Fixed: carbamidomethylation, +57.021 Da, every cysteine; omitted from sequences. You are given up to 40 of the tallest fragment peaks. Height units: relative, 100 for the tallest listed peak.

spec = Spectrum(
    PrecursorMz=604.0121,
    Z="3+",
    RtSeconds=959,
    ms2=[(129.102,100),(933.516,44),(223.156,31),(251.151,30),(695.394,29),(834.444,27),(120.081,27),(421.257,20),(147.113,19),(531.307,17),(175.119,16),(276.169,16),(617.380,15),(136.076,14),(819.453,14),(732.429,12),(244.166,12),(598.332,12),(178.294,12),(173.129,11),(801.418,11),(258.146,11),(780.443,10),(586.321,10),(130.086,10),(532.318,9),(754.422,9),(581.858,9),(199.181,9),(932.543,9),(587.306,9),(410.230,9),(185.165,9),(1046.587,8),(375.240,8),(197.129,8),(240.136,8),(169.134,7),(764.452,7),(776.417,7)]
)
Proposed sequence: HLGLPVFNTVKEAKEK, probability 90%
Mods: none
Matched intensity: 57%
Source protein: Succinate--CoA ligase [ADP/GDP-forming] subunit alpha, mitochondrial (Suclg1, Q9WUM5)
Neutral mass: 1809.014 Da
Assigned peaks: {"y1 +K": 147.11, "y6": 732.43, "y8 +TV": 932.54, "y9 +N": 1046.59, "y12²⁺ +PVF": 695.39, "y14²⁺ +GL": 780.44, "b2 +HL": 251.15, "b4 +GL": 421.26, "b6 +PV": 617.38, "b7 +F": 764.45, "y1-H2O": 129.10, "y1-NH3": 130.09, "y2-H2O": 258.15, "y5-H2O": 586.32, "y5-NH3": 587.31, "a2": 223.16, "internal PV-CO": 169.13, "internal PV": 197.13, "imm(F)": 120.08}

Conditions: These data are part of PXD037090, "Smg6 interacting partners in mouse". The sample derives from Mus musculus. Recorded for this sample: material: chromatoid body from testis; genotype: control (Smg6 floxed, Ngn3-Cre negative); extract: DDX4 immunoprecipitation (chromatoid body isolation). Proteins were digested with trypsin. How were the spectra acquired? On LTQ Orbitrap Elite, using HCD.